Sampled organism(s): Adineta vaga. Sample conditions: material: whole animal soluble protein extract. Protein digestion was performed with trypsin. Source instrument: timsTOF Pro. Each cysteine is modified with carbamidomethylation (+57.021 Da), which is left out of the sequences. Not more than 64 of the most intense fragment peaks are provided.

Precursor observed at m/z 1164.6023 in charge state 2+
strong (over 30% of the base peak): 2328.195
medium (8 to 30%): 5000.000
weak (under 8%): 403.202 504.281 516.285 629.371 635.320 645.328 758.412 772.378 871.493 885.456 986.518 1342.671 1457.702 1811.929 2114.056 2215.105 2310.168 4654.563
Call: ITGMLLEIDNTELLHMLESR, very high
Mods: none
Mass error: +1.5 ppm
Matched intensity: 85%
Bond coverage: 12 of 19
Neutral mass: 2327.190 Da
Peaks accounted for:
2328.195: prec
772.378: y(6)
516.285: b(5)
758.412: b(7)
2114.056: y(18)
635.320: y(5)
403.202: b(4)
885.456: y(7)
629.371: b(6)
1457.702: y(12)
871.493: b(8)
1342.671: y(11)
504.281: y(4)
2215.105: y(19)
986.518: b(9)